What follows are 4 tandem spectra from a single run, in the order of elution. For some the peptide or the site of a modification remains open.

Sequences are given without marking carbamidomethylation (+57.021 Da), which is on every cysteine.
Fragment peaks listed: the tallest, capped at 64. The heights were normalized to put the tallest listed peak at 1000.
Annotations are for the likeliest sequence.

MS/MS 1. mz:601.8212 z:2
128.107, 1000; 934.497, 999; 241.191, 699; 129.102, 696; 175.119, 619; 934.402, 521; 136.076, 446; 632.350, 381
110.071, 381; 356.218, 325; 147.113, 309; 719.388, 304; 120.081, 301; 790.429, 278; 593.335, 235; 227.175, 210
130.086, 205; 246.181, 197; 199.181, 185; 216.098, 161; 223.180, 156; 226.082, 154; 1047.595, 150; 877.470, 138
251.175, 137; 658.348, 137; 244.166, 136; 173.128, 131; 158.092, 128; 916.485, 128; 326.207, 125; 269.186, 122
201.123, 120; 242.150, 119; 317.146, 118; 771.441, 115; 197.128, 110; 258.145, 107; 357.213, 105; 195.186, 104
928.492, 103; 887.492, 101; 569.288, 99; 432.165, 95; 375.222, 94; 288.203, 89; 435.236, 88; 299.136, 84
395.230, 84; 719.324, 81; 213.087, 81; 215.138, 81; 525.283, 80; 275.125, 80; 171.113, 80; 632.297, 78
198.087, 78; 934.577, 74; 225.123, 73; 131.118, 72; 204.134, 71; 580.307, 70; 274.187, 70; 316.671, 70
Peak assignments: 128.107 (a1) | 241.191 (a2) | 175.119 (y1) | 216.098 (internal GSA) | 251.175 (b2-H2O) | 158.092 (y1-NH3) | 326.207 (b3) | 269.186 (b2) | 258.145 (internal LGS) | 395.230 (b4-H2O) | 198.087 (internal GSA-H2O) | 274.187 (y2) | 316.671 (y6²⁺)
Hits:
  [Acetyl]-LLGSASPSSSVR, probability 90%
Molecular formula: C50H87N15O19; Neutral mass: 1201.628 Da

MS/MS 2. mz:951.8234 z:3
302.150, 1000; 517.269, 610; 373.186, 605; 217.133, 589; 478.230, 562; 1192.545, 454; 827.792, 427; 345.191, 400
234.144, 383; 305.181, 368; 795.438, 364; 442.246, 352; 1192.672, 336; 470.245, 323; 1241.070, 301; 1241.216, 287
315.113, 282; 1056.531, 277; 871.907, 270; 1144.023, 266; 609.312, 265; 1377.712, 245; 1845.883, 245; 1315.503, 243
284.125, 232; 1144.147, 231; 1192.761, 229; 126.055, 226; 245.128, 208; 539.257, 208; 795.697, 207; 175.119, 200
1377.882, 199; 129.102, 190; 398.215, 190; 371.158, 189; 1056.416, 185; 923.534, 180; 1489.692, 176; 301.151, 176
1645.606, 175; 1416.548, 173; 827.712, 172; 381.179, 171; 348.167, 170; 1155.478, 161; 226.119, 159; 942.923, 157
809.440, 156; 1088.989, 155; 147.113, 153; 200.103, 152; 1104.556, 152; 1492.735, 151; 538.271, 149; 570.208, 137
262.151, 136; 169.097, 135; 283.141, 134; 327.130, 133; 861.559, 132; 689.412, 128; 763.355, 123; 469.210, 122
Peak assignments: 302.150 (b3) | 517.269 (y5) | 373.186 (b4) | 217.133 (a2) | 478.230 (internal PPPAD) | 345.191 (a4) | 234.144 (y2) | 305.181 (y3) | 442.246 (a5) | 470.245 (b5) | 284.125 (internal PAD) | 245.128 (b2) | 129.102 (y1-H2O) | 371.158 (internal PADS) | 381.179 (internal PPAD) | 226.119 (internal GAP) | 809.440 (y8-NH3) | 147.113 (y1) | 283.141 (internal GQP)
Hits:
  PFGAPPPADSAPQQN[Deamidated]GQPLRPLVPDASK, probability 55%
  PFGAPPPADSAPQ[Deamidated]QNGQPLRPLVPDASK, probability 10%
  PFGAPPPADSAPQQNGQ[Deamidated]PLRPLVPDASK, probability 10%
  PFGAPPPADSAPQQ[Deamidated]NGQPLRPLVPDASK, probability 10%
The doubt is over which residue is modified.
Neutral mass: 2852.448 Da

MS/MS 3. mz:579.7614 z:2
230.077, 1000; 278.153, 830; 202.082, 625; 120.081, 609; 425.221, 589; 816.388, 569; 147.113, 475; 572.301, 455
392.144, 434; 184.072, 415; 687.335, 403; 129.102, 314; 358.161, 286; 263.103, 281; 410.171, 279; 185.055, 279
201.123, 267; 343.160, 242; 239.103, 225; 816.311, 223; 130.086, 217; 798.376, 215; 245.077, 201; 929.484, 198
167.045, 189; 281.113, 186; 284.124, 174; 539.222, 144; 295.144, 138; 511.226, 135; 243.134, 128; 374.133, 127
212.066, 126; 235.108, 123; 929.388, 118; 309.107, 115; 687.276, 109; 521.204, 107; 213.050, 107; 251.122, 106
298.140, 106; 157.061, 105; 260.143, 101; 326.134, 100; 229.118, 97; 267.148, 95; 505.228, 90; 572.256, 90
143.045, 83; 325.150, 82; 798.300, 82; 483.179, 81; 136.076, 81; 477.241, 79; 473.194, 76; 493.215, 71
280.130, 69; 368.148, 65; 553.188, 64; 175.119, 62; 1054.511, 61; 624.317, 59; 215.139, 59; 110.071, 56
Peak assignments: 230.077 (b2) | 278.153 (y2) | 202.082 (a2) | 120.081 (immonium F) | 425.221 (y3) | 147.113 (y1) | 392.144 (internal EDF) | 129.102 (y1-H2O) | 358.161 (internal DLE) | 410.171 (internal DFF) | 343.160 (b3) | 130.086 (y1-NH3) | 374.133 (internal EDF-H2O) | 212.066 (b2-H2O) | 213.050 (b2-NH3) | 260.143 (y2-H2O) | 326.134 (b3-NH3) | 505.228 (internal LEDF) | 325.150 (b3-H2O)
Hits:
  NDLEDFFMK, probability 99%
Molecular formula: C52H75N11O17S; Neutral mass: 1157.508 Da

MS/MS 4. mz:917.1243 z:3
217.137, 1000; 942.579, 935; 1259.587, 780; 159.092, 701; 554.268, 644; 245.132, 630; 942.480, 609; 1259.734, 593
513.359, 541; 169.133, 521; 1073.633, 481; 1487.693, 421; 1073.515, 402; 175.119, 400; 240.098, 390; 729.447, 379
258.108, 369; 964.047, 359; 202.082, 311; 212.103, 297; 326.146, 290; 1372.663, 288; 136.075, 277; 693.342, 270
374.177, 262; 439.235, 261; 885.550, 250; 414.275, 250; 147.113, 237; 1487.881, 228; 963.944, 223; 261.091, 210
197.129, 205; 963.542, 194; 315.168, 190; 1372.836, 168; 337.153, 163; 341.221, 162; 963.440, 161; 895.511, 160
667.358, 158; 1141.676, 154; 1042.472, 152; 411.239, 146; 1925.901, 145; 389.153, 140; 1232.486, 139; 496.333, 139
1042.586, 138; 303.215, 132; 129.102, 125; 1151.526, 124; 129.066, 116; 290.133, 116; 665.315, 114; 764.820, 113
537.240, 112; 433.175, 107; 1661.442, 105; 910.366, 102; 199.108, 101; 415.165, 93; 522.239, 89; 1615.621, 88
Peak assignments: 217.137 (a2) | 159.092 (immonium W) | 245.132 (b2) | 513.359 (y4) | 175.119 (y1) | 326.146 (internal PNN) | 136.075 (immonium Y) | 374.177 (b3) | 439.235 (internal PNNI) | 389.153 (internal MEQ) | 496.333 (y4-NH3) | 303.215 (y2)
Hits:
  LMEQYGTPNNIDIWMGGVSEPLKR isolated at M+1, probability 60%
Neutral mass: 2748.351 Da (M+1 peak)

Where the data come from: The sample was taken from Homo sapiens. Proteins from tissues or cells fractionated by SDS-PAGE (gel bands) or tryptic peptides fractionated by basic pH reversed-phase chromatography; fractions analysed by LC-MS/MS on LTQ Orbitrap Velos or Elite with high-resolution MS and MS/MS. The sample: clinical group: histologically normal; time: adult; material: colon; extract: SDS-PAGE gel protein fractionation; method: gel fractionation, LTQ Orbitrap Elite; fraction: 14. Protein digestion was performed with trypsin. Fragmentation | HCD.